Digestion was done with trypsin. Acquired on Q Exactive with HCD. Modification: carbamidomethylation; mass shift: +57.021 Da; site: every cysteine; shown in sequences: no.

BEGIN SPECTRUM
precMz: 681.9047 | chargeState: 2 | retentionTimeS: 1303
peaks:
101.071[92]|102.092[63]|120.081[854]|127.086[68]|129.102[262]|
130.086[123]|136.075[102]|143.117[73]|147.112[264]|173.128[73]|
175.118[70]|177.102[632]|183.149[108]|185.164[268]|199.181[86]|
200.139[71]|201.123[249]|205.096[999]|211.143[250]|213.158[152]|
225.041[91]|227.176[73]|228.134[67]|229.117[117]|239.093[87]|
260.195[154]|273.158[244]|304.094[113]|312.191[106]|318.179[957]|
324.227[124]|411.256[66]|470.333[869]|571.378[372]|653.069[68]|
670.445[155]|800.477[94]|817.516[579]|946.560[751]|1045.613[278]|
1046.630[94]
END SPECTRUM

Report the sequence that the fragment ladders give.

The precursor at m/z 681.9047 with charge 2+ has a neutral mass of 1361.795 Da.

y series, read from the C-terminus, beginning at water plus a proton (19.018):
y1 147.112: +128.094 = K
y2 260.195: +113.083 = L/I
y4 470.333: +210.138 = a gap that may be L/I + P (this step gives no order)
y5 571.378: +101.045 = T
y6 670.445: +99.067 = V
y7 817.516: +147.071 = F
y8 946.560: +129.044 = E
y9 1045.613: +99.053 = V
Remaining mass between the last y ion and MH+: 317.19 = residues not identified by this step

Beginning at a proton (1.007), read the b ions from the N-terminus:
b2 205.096: +204.089 = a gap that may be F + G (this step gives no order)
b3 318.179: +113.083 = L/I

Combined: <204.089>LVEFVT<210.138>LK. These steps give only the mass of each gap. L is written for L/I.

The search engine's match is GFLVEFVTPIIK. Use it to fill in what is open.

- GF: calculated 204.090, observed 204.089
- PI: calculated 210.137, observed 210.138
Its calculated mass is 1361.796 Da, and the precursor gives 1361.795.

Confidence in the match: 99%
Peak assignments: immonium F 120.081 | y1-H2O+ 129.102 | y1-NH3+ 130.086 | y1+ 147.112 | int(VT-CO) 173.128 | a2+ 177.102 | int(PI-CO) 183.149 | int(LV-CO) 185.164 | int(II-CO) 199.181 | int(VT) 201.123 | b2+ 205.096 | int(PI) 211.143 | int(LV) 213.158 | int(II) 227.176 | int(VE) 229.117 | y2+ 260.195 | int(TPI) 312.191 | b3+ 318.179 | int(PII) 324.227 | int(VTPI) 411.256 | y4+ 470.333 | y5+ 571.378 | y6+ 670.445 | y7-NH3+ 800.477 | y7+ 817.516 | y8+ 946.560 | y9+ 1045.613